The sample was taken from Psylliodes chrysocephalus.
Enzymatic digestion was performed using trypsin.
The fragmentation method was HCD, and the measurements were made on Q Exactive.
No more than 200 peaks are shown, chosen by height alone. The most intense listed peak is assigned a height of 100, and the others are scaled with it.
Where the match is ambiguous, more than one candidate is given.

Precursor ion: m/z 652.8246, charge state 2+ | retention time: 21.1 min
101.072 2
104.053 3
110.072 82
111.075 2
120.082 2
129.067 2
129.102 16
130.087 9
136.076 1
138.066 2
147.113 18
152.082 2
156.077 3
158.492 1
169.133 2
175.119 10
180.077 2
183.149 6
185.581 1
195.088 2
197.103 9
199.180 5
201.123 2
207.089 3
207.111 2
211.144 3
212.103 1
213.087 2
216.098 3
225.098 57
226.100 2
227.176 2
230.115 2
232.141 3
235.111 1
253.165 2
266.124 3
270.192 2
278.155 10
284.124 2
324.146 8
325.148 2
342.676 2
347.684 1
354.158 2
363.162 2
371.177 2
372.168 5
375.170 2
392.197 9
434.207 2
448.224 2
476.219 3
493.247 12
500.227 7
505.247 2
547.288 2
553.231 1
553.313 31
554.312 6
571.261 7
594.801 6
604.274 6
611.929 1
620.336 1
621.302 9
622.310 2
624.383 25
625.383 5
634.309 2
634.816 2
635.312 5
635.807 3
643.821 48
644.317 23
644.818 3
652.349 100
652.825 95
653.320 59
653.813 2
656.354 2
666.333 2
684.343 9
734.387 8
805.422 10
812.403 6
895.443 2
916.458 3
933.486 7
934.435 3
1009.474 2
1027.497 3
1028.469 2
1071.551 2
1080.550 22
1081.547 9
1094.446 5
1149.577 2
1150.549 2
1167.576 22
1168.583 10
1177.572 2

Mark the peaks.
| m/z | ion |
|---|---|
| 101.072 | imm(Q) |
| 104.053 | imm(M) |
| 110.072 | imm(H) |
| 111.075 | imm(H) iso1 |
| 120.082 | imm(F) |
| 129.102 | y1-18 |
| 130.087 | y1-17 |
| 147.113 | y1 |
| 197.103 | a2 |
| 207.089 | b2-18 |
| 212.103 | int. QT-18 |
| 216.098 | int. TN |
| 225.098 | b2 |
| 226.100 | b2 iso1 |
| 230.115 | int. QT |
| 278.155 | y2 |
| 342.676 | b6^2 |
| 354.158 | b3-18 |
| 372.168 | b3 |
| 375.170 | y3-17 |
| 392.197 | y3 |
| 434.207 | int. SFQA |
| 448.224 | b8-18^2 |
| 476.219 | y4-17 |
| 493.247 | y4 |
| 500.227 | b4 |
| 505.247 | b9-18^2 |
| 571.261 | b5 |
| 604.274 | y5-17 |
| 621.302 | y5 |
| 622.310 | y5 iso1 |
| 643.821 | precursor-18^2 |
| 644.317 | precursor-18^2 iso1 |
| 644.818 | precursor-18^2 iso2 |
| 652.825 | precursor^2 |
| 656.354 | a6 |
| 666.333 | b6-18 |
| 684.343 | b6 |
| 734.387 | y6 |
| 805.422 | y7 |
| 812.403 | b7 |
| 895.443 | b8-18 |
| 916.458 | y8-17 |
| 933.486 | y8 |
| 1009.474 | b9-18 |
| 1027.497 | b9 |
| 1080.550 | y9 |
| 1081.547 | y9 iso1 |
| 1149.577 | y10-18 |
| 1150.549 | y10-17 |
| 1167.576 | y10 |
| 1168.583 | y10 iso1 |

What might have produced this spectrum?
HSFQALQTNMK (confident, 99%)

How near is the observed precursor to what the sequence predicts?
Against the calculated m/z of 652.8244, the error is +0.3 ppm.